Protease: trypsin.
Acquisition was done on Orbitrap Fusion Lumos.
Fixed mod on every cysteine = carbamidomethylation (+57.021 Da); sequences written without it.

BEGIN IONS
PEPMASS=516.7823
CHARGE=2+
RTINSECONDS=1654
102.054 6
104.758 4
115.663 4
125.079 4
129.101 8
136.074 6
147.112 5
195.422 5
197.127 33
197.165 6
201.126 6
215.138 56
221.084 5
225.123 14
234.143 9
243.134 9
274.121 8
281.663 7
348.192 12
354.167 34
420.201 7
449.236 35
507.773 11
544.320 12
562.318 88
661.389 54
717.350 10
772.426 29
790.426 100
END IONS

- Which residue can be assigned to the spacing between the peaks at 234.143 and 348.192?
  The gap comes to 114.049. The residue that fits is asparagine (N), residue mass 114.043.

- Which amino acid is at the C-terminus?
  Lysine (K).

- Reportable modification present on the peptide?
  No, none.

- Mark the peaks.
  147.112 y1+ +K, 234.143 y2+ +S, 348.192 y3+ +N, 449.236 y4+ +T, 225.123 y4++, 562.318 y5+ +L, 281.663 y5++, 661.389 y6+ +V, 790.426 y7+ +E, 243.134 b2+ +EI, 129.101 y1-H2O+, 772.426 y7-H2O+, 354.167 b3-H2O+, 102.054 a1+, 215.138 a2+, 507.773 p-H2O++

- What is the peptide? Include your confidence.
  EIEVLTNSK
P(correct): 0.99

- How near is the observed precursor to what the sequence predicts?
  The deviation from the calculated m/z of 516.7822 is +0.2 ppm.

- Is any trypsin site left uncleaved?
  No.

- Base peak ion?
  m/z: 790.426 | Ion: y7+ | Description: the last 7 residues (EVLTNSK), charge 1+

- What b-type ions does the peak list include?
  b2.